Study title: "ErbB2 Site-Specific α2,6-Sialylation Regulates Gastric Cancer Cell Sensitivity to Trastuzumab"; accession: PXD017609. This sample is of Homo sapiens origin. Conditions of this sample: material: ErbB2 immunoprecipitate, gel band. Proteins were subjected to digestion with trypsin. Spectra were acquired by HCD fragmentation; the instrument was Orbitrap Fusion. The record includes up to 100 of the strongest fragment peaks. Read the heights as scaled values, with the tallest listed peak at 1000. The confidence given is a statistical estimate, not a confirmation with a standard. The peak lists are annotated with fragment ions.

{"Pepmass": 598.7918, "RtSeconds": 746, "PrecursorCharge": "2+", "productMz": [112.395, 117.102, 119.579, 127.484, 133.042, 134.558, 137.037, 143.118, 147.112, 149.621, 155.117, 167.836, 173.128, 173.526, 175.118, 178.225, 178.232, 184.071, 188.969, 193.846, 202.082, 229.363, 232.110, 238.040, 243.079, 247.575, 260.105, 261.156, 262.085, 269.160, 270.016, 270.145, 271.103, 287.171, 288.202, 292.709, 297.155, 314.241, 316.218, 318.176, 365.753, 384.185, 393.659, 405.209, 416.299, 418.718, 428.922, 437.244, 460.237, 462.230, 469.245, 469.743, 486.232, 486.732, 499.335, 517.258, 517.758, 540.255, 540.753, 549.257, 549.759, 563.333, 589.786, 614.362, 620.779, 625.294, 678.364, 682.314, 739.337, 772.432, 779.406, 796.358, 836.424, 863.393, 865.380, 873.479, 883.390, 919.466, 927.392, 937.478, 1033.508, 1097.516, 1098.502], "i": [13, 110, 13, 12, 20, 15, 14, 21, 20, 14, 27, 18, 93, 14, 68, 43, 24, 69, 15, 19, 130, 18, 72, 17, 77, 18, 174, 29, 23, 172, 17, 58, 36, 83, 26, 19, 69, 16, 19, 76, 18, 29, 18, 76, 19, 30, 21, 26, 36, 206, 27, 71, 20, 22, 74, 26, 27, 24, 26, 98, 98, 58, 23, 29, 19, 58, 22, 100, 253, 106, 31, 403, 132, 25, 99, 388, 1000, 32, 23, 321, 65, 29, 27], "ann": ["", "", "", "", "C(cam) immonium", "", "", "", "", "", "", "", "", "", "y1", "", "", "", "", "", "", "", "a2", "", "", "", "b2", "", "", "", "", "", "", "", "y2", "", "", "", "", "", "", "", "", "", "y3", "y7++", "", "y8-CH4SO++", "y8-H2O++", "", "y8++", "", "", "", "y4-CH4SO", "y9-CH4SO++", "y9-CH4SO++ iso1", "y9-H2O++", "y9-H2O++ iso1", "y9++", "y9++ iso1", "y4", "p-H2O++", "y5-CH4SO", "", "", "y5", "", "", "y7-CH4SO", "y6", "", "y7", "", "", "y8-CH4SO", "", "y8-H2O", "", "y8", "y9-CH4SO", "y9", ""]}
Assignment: VC(cam)TGTDM(ox)KLR
Reliability: 99%
Other contenders: none
Mods: carbamidomethylation on C2 and oxidation on M7 | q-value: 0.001 | Source protein: Receptor tyrosine-protein kinase erbB-2 (ERBB2, P04626) | Protein's organism: Homo sapiens